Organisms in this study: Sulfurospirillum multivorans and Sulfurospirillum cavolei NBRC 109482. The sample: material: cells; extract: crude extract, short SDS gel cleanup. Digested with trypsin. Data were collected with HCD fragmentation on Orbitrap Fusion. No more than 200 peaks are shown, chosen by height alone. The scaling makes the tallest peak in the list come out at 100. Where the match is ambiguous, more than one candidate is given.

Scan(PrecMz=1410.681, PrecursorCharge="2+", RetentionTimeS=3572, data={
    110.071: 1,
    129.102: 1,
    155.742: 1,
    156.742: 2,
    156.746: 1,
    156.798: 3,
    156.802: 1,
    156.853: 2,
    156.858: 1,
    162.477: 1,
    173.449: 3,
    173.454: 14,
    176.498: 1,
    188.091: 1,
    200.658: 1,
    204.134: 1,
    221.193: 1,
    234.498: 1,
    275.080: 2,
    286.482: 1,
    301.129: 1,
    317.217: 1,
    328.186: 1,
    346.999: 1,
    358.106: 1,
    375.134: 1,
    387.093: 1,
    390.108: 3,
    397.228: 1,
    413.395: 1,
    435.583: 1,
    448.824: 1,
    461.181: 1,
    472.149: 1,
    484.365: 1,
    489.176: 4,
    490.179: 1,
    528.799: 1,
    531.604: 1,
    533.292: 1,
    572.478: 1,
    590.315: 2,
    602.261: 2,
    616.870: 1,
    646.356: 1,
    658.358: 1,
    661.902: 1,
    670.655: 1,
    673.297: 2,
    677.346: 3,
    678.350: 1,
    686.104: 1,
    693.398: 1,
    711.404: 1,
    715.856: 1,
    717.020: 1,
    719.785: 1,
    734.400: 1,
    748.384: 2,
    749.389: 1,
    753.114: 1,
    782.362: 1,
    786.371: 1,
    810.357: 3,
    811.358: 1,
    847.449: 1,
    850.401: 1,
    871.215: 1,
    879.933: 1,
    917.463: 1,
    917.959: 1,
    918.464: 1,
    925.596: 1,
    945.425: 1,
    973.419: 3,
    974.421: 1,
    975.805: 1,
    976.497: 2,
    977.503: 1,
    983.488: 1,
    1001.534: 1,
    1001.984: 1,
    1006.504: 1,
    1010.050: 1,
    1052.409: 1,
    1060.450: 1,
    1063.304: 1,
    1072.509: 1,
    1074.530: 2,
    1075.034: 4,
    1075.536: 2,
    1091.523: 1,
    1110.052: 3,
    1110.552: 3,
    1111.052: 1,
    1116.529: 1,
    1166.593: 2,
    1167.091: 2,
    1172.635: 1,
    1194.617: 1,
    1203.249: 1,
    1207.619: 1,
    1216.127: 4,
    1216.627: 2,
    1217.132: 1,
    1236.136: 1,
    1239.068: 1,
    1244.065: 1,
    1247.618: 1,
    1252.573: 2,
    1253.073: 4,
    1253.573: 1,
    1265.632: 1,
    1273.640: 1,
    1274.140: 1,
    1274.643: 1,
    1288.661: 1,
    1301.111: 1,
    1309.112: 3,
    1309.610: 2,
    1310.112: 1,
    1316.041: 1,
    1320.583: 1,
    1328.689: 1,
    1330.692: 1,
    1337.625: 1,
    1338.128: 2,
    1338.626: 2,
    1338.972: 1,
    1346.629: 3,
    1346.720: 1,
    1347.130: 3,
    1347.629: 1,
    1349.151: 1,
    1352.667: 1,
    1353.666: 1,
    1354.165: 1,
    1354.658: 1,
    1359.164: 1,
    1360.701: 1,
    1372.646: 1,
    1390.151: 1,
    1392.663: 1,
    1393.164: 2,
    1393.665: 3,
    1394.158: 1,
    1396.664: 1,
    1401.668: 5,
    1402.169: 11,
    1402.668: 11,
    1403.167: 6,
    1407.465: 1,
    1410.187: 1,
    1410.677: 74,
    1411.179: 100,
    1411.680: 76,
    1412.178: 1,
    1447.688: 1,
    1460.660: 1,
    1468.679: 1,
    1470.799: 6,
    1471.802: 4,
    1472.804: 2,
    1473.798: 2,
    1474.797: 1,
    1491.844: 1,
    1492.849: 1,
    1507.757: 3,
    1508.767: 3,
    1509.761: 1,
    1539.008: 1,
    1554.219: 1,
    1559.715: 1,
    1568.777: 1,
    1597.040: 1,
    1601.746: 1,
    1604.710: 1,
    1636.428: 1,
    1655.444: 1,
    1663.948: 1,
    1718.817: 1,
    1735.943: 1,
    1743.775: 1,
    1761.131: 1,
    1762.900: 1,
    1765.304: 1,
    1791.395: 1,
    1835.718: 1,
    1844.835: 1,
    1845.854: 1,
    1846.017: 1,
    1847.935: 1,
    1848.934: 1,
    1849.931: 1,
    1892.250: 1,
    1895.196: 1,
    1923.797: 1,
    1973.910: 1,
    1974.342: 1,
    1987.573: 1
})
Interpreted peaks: [(110.071, "imm(H)"), (129.102, "y1-H2O"), (204.134, "y2"), (275.080, "b2"), (301.129, "internal-HY"), (317.217, "y3"), (328.186, "internal-DVI"), (375.134, "internal-C[+57.0215]DV"), (390.108, "b3"), (461.181, "a4"), (472.149, "b4-NH3"), (489.176, "b4"), (490.179, "b4 M+1"), (533.292, "y5"), (590.315, "y6"), (602.261, "b5"), (673.297, "b6"), (677.346, "y7"), (678.350, "y7 M+1"), (748.384, "y8"), (749.389, "y8 M+1"), (782.362, "a7"), (810.357, "b7"), (811.358, "b7 M+1"), (847.449, "y9"), (945.425, "a8"), (973.419, "b8"), (974.421, "b8 M+1"), (976.497, "y10"), (977.503, "y10 M+1"), (1060.450, "b9"), (1072.509, "b19++"), (1074.530, "y20++"), (1075.034, "y20++ M+1"), (1075.536, "y20++ M+2"), (1091.523, "y11"), (1110.052, "y21++"), (1110.552, "y21++ M+1"), (1111.052, "y21++ M+2"), (1166.593, "y22++"), (1167.091, "y22++ M+1"), (1207.619, "y23-NH3++"), (1216.127, "y23++"), (1216.627, "y23++ M+1"), (1217.132, "y23++ M+2"), (1244.065, "b23-NH3++"), (1247.618, "y12"), (1252.573, "b23++"), (1253.073, "b23++ M+1"), (1253.573, "b23++ M+2"), (1273.640, "y24++"), (1274.140, "y24++ M+1"), (1274.643, "y24++ M+2"), (1309.112, "b24++"), (1309.610, "b24++ M+1"), (1310.112, "b24++ M+2"), (1337.625, "b25++"), (1338.128, "b25++ M+1"), (1338.626, "b25++ M+2"), (1360.701, "y13"), (1401.668, "precursor-H2O++"), (1402.169, "precursor-NH3++"), (1402.668, "precursor-NH3++ M+1"), (1403.167, "precursor-NH3++ M+2"), (1410.677, "precursor++"), (1411.179, "precursor++ M+1"), (1411.680, "precursor++ M+2"), (1412.178, "precursor++ M+3"), (1460.660, "b13"), (1847.935, "y18"), (1848.934, "y18 M+1"), (1849.931, "y18 M+2"), (1973.910, "b17")]
Candidate: NC[+57.0215]DVIAHYSTGELLRDEVASGSELGK - very high
Mods: carbamidomethylation on C2 | Molecular formula: C118H190N34O44S | Calculated monoisotopic mass: 2819.3396 Da | Share of listed intensity explained: 76% | Species: Sulfurospirillum multivorans | Measured neutral mass: 2819.347 Da